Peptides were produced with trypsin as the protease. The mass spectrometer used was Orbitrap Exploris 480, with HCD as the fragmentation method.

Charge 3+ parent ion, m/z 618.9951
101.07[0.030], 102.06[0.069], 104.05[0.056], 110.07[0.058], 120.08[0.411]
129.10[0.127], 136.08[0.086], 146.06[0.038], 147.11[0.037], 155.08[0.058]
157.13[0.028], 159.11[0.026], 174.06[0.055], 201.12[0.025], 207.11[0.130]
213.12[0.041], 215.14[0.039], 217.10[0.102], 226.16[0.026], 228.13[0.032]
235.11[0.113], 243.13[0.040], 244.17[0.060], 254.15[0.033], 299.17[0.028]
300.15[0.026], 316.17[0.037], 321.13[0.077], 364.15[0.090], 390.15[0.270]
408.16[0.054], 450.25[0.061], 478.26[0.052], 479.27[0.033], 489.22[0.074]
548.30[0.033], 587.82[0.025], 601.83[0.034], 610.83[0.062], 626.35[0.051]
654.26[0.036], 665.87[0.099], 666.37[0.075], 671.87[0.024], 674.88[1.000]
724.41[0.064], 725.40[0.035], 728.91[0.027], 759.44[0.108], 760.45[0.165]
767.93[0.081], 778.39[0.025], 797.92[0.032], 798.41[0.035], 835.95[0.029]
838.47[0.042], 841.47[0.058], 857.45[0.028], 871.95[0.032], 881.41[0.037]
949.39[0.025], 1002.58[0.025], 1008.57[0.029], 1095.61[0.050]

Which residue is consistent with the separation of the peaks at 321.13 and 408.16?
The distance between the peaks is 87.03, which fits the residue mass of serine (S), 87.03.

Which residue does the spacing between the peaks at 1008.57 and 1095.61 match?
Observed 87.04, residue mass 87.03, matched to serine (S).

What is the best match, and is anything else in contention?
- [+42.0106]-MFSVPGVSGILNRGGGHK, high

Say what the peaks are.
104.05 (immonium M), 110.07 (immonium H), 120.08 (immonium F), 129.10 (y1-H2O), 146.06 (a1), 147.11 (y1), 155.08 (internal PG), 174.06 (b1), 207.11 (internal FS-CO), 217.10 (internal FS-H2O), 228.13 (internal LN), 235.11 (internal FS), 254.15 (internal VPG), 321.13 (b2), 390.15 (b3-H2O), 408.16 (b3), 489.22 (b4-H2O), 548.30 (y11 2+), 626.35 (y13 2+), 665.87 (y14-H2O 2+), 666.37 (y14-NH3 2+), 674.88 (y14 2+), 724.41 (y15 2+), 767.93 (y16 2+), 838.47 (y8), 841.47 (y17 2+), 1008.57 (y10), 1095.61 (y11)

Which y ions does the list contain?
y1, y8, y10, y11, y13, y14, y15, y16 and y17.

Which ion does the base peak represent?
That's y14 2+ at m/z 674.88, in other words the last 14 residues (PGVSGILNRGGGHK), charge 2+.

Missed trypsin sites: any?
It contains 1, located after R13.

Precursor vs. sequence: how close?
Calc. m/z 618.9930, error +3.5 ppm.